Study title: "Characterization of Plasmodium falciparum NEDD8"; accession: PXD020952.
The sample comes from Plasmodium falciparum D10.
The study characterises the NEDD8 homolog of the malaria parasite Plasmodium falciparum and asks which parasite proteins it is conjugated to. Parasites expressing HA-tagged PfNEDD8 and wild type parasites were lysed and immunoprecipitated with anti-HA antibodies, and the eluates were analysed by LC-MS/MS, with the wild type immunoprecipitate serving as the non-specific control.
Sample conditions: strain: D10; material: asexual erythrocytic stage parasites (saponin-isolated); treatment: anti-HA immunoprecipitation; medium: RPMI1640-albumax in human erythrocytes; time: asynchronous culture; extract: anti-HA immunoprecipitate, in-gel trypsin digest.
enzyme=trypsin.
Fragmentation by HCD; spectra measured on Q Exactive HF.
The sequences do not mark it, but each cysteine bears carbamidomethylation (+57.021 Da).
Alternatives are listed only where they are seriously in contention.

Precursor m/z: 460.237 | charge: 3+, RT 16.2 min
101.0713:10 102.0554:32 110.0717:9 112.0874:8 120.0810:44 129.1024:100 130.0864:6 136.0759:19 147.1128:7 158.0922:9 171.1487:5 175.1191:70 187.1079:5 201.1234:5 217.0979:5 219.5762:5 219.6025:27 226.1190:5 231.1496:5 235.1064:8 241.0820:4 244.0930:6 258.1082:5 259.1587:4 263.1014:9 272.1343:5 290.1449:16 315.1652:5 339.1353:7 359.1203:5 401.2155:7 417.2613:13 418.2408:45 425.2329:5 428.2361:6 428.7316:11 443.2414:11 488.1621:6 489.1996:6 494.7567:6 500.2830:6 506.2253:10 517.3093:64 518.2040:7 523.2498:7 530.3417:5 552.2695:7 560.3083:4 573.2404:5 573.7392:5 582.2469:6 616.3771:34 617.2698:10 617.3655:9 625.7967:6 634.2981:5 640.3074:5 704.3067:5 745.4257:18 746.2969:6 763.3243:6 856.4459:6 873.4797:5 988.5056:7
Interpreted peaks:
mz,ion
175.1191,y_1
290.1449,y_2
418.2408,y_3
517.3093,y_4
259.1587,y_4++
616.3771,y_5
745.4257,y_6
873.4797,y_7
988.5056,y_8
494.7567,y_8++
552.2695,y_9++
506.2253,b_4
763.3243,b_6
158.0922,y_1-NH3
272.1343,y_2-H2O
401.2155,y_3-NH3
500.2830,y_4-NH3
856.4459,y_7-NH3
428.2361,y_7-H2O++
428.7316,y_7-NH3++
489.1996,b_4-NH3
746.2969,b_6-NH3
235.1064,internal-FD-CO
244.0930,internal-DQ
258.1082,internal-QE
263.1014,internal-FD
359.1203,internal-DDQ
488.1621,internal-DDQE
101.0713,immonium Q
102.0554,immonium E
112.0874,immonium R-NH3
120.0810,immonium F
Peptide call: KFDDQEVVKDR
Probability: 99%
Formula: C59H95N17O21
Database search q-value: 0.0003
Protein match: Endoplasmic reticulum chaperone BIP (Pfgrp, Q07615)
Order not fixed by the main ion series: K1-F2